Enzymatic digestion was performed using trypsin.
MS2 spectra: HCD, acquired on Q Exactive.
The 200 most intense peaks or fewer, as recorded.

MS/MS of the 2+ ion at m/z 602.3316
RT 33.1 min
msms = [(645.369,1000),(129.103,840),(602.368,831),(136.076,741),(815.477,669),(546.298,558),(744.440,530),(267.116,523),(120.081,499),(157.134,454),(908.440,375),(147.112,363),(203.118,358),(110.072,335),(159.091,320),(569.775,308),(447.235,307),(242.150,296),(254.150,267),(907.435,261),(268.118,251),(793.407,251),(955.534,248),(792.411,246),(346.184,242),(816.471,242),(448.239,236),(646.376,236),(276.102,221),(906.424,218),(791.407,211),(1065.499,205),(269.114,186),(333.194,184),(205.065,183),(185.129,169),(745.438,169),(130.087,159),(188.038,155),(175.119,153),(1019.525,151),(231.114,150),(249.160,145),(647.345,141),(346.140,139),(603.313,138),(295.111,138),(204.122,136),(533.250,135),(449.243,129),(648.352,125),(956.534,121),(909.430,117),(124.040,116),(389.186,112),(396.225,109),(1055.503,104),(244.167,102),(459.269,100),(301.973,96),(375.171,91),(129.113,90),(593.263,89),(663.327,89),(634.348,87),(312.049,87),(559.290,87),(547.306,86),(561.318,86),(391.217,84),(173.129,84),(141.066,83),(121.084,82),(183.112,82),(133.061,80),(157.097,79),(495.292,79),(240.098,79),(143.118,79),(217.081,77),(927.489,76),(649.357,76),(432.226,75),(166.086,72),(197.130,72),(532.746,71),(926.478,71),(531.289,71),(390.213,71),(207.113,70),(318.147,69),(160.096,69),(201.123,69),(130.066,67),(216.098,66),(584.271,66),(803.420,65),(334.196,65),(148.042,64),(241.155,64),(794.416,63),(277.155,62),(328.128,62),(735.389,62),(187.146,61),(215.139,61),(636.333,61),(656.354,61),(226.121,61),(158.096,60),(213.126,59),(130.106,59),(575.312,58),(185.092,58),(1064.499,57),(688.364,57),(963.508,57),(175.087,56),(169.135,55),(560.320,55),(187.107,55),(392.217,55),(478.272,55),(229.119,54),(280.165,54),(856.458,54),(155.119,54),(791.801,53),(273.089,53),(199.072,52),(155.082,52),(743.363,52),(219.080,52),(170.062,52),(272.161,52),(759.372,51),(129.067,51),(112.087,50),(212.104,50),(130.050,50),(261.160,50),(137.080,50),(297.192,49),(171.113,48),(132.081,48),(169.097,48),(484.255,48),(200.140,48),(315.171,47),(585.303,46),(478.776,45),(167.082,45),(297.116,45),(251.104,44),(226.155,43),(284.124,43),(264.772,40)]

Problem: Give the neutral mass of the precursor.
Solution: Using (m/z − 1.00728) × 2, the mass is 1202.649 Da.

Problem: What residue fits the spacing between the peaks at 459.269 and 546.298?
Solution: The difference is 87.029, which corresponds to serine (S), residue mass 87.032.

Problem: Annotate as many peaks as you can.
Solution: 112.087 imm. R-NH3, 129.113 imm. R, 157.134 a2+, 175.119 y1+, 185.129 b2+, 242.150 b3+, 276.102 internal-GM(+15.99)A, 318.147 internal-LGM(+15.99), 346.184 y4+, 375.171 internal-GM(+15.99)AV, 389.186 b4+, 396.225 b5-CH4SO+, 459.269 y5+, 495.292 b6-CH4SO+, 546.298 y6+, 547.306 y6+ isotope, 559.290 b6+, 645.369 y7+, 646.376 y7+ isotope, 744.440 y8+, 745.438 y8+ isotope, 815.477 y9+, 955.534 y11-CH4SO+, 956.534 y11-CH4SO+ isotope, 1019.525 y11+

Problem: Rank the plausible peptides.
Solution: ALGM(+15.99)AVVSLGGGR, 0.99

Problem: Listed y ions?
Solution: y1, y4, y5, y6, y7, y8, y9 and y11.

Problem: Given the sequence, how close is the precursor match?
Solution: Compared with the calculated m/z (602.3293), the error amounts to +3.7 ppm.

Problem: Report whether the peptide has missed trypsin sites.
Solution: None.

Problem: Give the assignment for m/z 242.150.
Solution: You are looking at b3+ at m/z 242.150, which corresponds to the first 3 residues (ALG), charge 1+.